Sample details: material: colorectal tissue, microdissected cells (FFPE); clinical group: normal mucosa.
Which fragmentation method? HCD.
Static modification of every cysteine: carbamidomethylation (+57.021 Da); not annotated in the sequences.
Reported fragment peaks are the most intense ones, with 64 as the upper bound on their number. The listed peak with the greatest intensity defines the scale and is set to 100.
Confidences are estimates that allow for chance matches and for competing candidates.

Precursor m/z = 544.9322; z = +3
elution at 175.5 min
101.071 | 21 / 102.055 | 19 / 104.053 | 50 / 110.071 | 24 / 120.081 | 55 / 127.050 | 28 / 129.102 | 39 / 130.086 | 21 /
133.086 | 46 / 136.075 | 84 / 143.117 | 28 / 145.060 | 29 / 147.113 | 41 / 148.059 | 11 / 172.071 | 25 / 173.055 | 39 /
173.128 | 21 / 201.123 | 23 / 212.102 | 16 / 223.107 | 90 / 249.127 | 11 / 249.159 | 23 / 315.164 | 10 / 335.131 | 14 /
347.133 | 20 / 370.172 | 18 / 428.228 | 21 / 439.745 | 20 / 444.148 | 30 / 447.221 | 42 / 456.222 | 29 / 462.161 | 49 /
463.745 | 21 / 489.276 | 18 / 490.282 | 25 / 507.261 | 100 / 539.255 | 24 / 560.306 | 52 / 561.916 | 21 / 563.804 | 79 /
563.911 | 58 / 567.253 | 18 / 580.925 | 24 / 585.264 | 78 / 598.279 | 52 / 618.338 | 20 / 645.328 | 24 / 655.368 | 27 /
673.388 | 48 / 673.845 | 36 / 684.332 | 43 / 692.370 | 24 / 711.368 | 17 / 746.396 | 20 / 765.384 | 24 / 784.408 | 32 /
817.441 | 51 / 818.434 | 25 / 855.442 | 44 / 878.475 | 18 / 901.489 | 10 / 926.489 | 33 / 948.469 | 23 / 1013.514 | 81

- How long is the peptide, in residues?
  Peptide length = 15 residues.

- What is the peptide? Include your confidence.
  DGNGYISAAELRHVM
Estimated confidence: secure
Not ruled out: none

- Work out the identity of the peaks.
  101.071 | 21 ? / 102.055 | 19 imm(E) / 104.053 | 50 imm(M) / 110.071 | 24 imm(H) / 120.081 | 55 ? / 127.050 | 28 ? / 129.102 | 39 ? / 130.086 | 21 ? /
133.086 | 46 ? / 136.075 | 84 imm(Y) / 143.117 | 28 ? / 145.060 | 29 a2 / 147.113 | 41 ? / 148.059 | 11 ? / 172.071 | 25 ? / 173.055 | 39 b2 /
173.128 | 21 ? / 201.123 | 23 ? / 212.102 | 16 ? / 223.107 | 90 ? / 249.127 | 11 y2 / 249.159 | 23 ? / 315.164 | 10 ? / 335.131 | 14 int. NGY /
347.133 | 20 ? / 370.172 | 18 ? / 428.228 | 21 y7^2 / 439.745 | 20 ? / 444.148 | 30 ? / 447.221 | 42 ? / 456.222 | 29 ? / 462.161 | 49 ? /
463.745 | 21 y8^2 / 489.276 | 18 ? / 490.282 | 25 ? / 507.261 | 100 y9^2 / 539.255 | 24 p-NH3^3 / 560.306 | 52 ? / 561.916 | 21 ? / 563.804 | 79 y10^2 /
563.911 | 58 ? / 567.253 | 18 ? / 580.925 | 24 ? / 585.264 | 78 ? / 598.279 | 52 ? / 618.338 | 20 ? / 645.328 | 24 y11^2 / 655.368 | 27 y5 /
673.388 | 48 ? / 673.845 | 36 y12^2 / 684.332 | 43 ? / 692.370 | 24 ? / 711.368 | 17 ? / 746.396 | 20 ? / 765.384 | 24 ? / 784.408 | 32 y6 /
817.441 | 51 ? / 818.434 | 25 ? / 855.442 | 44 y7 / 878.475 | 18 ? / 901.489 | 10 ? / 926.489 | 33 y8 / 948.469 | 23 ? / 1013.514 | 81 y9

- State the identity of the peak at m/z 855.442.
  What appears at m/z 855.442 is y7, namely the last 7 residues (AELRHVM), charge 1+.

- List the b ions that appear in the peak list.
  b2.

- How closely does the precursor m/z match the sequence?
  Expected m/z 544.9315; deviation +1.3 ppm.

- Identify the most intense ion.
  The annotation at m/z 507.261 is y9^2, which stands for the last 9 residues (SAAELRHVM), charge 2+.